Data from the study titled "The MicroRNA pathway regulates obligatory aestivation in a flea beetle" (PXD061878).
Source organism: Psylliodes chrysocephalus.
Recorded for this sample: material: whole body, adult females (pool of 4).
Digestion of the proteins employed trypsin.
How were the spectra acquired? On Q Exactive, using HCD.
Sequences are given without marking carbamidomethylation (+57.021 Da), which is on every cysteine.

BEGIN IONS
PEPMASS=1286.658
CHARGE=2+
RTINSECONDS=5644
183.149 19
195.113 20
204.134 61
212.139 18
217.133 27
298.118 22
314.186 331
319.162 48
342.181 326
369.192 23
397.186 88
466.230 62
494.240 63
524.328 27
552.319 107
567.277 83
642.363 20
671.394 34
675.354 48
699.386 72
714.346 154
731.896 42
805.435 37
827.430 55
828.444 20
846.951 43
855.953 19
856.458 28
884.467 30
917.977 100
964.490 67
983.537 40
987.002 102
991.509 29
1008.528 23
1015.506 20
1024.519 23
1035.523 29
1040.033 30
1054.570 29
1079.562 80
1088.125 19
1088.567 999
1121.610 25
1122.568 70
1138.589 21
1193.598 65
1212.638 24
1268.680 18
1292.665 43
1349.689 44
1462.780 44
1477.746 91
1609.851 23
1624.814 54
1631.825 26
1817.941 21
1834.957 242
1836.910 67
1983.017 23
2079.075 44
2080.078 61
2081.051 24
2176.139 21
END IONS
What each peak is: y2 204.134, y3 319.162, y4 466.230, y5 567.277, y6 714.346, y7 827.430, y8 964.490, y9 1035.523, y10 1122.568, y11 1193.598, y12 1292.665, y14 1477.746, y15 1624.814, y17 1834.957, y17^2 917.977, y18^2 991.509, y19 2079.075, y19^2 1040.033, y20 2176.139, y20^2 1088.567, b2 298.118, b3 397.186, b4 494.240, y17-17 1817.941, y20-18^2 1079.562, a3 369.192, internal PP 195.113, internal PPF 342.181, internal PPFPL 552.319, internal PLFGQV 642.363, internal PPFPLF 699.386, y19 isotope 2080.078
Proposed peptide: [Gln->pyro-Glu]-QWVPPFPLFGQVASAHIFTFDGK (0.99)
Elemental formula: C127H174N28O30; Monoisotopic mass: 2571.2951 Da; Share of listed intensity explained: 71%; Bond coverage: 18 of 22; Order taken from the database: Q1-W2, P7-L8, G10-Q11, G22-K23